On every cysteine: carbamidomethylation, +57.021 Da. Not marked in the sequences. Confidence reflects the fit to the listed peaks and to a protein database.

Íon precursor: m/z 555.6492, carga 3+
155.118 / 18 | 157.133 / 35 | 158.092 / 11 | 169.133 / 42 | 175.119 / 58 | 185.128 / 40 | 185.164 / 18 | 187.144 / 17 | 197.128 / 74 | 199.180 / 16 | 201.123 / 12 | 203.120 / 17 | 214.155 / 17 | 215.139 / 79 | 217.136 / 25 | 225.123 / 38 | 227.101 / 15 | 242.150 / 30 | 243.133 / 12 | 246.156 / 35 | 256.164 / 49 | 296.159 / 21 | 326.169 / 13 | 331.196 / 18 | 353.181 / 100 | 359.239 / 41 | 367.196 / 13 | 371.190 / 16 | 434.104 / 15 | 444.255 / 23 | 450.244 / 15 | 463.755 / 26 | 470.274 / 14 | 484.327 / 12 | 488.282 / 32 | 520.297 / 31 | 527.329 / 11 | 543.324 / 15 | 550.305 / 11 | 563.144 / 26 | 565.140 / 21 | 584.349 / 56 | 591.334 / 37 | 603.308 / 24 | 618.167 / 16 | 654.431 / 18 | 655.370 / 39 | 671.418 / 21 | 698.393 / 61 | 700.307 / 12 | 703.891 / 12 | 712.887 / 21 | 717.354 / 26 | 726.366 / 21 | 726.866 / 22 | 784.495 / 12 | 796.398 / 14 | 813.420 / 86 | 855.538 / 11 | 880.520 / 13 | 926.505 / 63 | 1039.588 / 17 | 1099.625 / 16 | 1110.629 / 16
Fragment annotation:
331.196 y3 +PSK
584.349 y5 +PR
698.393 y6 +N
813.420 y7 +D
926.505 y8 +L
463.755 y8²⁺
1039.588 y9 +L
520.297 y9²⁺
1110.629 y10 +A
591.334 y11²⁺ +A
243.133 b2 +EL
371.190 b3 +Q
470.274 y4-NH3
796.398 y7-NH3
225.123 b2-H2O
353.181 b3-H2O
215.139 a2
256.164 int. LAA
Top hit: ELQLAALLDNPRPSK - 0.99
Molecular formula: C73H125N21O23
Calculated mass: 1663.9257 Da
Share of listed intensity explained: 41%
Bond coverage: 10 of 14
From protein: Capsular polysaccharide export inner-membrane protein, BexC/CtrB/KpsE family (kpsE, Q5LUV4)
Position in protein: 254-268
Protein's organism: Ruegeria pomeroyi
Precursor neutral mass: 1663.926 Da
Order not fixed by the main ion series: E1-L2, P11-R12, P13-K15

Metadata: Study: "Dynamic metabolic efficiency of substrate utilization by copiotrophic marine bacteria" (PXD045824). Species in the dataset: Alteromonas macleodii and Ruegeria pomeroyi DSS-3. The sample: strain: DSS-3; material: cells; medium: acetate. Peptides were produced with trypsin as the protease. Measurements were performed with Orbitrap Fusion as the instrument.